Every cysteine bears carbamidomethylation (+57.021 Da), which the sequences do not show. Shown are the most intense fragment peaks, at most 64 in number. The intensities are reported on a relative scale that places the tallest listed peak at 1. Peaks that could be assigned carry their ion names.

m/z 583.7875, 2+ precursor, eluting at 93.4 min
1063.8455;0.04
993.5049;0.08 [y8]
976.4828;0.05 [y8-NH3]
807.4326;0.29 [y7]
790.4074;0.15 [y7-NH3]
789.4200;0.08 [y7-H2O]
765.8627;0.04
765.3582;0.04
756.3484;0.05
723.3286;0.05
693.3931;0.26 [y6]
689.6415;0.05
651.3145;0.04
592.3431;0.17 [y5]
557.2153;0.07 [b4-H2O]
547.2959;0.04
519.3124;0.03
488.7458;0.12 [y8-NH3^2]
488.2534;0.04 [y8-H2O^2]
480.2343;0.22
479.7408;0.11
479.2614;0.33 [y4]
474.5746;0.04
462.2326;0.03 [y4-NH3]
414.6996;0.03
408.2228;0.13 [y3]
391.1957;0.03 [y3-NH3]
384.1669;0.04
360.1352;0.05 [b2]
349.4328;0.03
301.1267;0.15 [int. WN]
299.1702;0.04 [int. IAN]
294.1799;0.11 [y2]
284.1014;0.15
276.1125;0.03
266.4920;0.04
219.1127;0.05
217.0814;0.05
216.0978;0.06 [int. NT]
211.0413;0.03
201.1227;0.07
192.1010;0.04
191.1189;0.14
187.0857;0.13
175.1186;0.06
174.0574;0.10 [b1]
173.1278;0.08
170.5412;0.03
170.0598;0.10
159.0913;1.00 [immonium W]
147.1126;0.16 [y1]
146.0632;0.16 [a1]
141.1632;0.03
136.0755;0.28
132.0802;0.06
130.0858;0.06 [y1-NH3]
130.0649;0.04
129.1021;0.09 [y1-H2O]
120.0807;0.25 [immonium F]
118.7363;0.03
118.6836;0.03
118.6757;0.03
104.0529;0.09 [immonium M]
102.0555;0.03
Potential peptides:
- (+42.01)-MWNTIANFK, 99%
Modifications: acetylation on the N-terminus
Chemical formula: C54H79N13O14S
Theoretical neutral mass: 1165.5590 Da
Precursor mass error: +1.2 ppm
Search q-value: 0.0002
Measured neutral mass: 1165.560 Da

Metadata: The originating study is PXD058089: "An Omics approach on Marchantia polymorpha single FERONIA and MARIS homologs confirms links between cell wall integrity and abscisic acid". Organism of origin: Marchantia polymorpha. Sample details: run type: fraction series; material: thallus with rhizoids; pooled conditions: Tak-1, Tak-2, Mpfer-1, Mpmri-1; extract: strong cation exchange fractionation; fraction: SCX fraction 5. Enzyme used for proteolysis: trypsin. The instrument was Q Exactive Plus, and the fragmentation method was HCD.